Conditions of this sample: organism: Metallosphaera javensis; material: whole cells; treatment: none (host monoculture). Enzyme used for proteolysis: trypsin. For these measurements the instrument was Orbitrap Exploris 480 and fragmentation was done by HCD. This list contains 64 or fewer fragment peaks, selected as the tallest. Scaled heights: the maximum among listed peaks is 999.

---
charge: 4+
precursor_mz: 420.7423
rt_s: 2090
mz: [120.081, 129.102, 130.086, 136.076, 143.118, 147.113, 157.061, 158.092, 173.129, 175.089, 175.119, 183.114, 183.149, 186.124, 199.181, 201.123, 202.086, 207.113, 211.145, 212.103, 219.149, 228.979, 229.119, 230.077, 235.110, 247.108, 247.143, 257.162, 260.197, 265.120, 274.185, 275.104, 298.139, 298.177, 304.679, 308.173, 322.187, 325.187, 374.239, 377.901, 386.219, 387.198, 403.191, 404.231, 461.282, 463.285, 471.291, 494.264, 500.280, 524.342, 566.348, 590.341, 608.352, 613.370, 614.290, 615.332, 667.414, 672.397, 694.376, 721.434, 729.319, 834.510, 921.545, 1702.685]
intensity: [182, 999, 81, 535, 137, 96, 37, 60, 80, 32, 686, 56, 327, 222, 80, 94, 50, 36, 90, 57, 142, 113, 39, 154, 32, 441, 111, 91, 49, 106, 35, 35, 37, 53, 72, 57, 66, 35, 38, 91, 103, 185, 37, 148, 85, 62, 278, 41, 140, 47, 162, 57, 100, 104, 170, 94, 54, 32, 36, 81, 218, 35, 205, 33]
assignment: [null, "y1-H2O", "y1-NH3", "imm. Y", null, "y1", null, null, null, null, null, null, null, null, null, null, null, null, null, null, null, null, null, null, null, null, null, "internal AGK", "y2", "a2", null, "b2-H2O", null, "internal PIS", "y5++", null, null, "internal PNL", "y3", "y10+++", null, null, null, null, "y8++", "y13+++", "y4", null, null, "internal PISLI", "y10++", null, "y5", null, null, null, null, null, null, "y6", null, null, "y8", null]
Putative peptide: EYAGKPISLIHPNLK
Posterior probability: 0.99
Mods: none
Elemental formula: C78H126N20O21
Mass error: -0.3 ppm
Bond coverage: 9 of 14
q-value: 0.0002